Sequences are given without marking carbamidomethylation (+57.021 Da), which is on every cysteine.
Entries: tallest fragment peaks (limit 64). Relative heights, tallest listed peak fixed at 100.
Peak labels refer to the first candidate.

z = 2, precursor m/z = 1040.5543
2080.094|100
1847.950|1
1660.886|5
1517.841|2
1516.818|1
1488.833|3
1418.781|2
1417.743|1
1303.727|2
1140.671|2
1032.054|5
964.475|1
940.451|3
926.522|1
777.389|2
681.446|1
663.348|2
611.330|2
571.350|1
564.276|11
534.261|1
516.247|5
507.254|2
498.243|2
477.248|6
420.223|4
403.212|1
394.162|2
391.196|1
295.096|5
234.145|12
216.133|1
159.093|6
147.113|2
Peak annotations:
147.113,y1
159.093,W immonium
216.133,y2-H2O
234.145,y2
391.196,IYN internal
420.223,y3
477.248,y4
564.276,y5
663.348,y6
681.446,b6
777.389,y7
926.522,b9
940.451,y8
1032.054,precursor-NH3++
1140.671,b11
1303.727,b12
1417.743,b13
1488.833,a14
1516.818,b14
1660.886,b16
2080.094,precursor
Assignment: LRQLGIGGMTIYNVSGWSK
How sure: very high
Modified residues: none
Elemental formula: C93H150N26O26S
Precursor mass error: +0.2 ppm
Bonds covered: 10 of 18
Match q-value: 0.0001
Protein: Nitrogen regulatory protein P-II (glnB, A0A060HHF7)
Organism: Nitrososphaera viennensis
Observed mass: 2079.094 Da
Order not fixed by the main ion series: L1-I6, G7-M9, T10-I11

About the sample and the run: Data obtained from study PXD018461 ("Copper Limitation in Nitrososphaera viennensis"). Species of origin: Nitrososphaera viennensis EN76. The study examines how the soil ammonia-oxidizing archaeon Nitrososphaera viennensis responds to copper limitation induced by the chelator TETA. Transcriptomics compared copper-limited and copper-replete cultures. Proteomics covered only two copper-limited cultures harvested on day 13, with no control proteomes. Recorded for this sample: strain: EN76; material: cells; treatment: copper limitation (TETA chelator); time: 13 days; extract: TRIzol protein extract. Proteins were digested with trypsin. Spectrometer: Q Exactive Plus. Processing: isotope clusters collapsed and converted to charge 1; other peaks left as measured.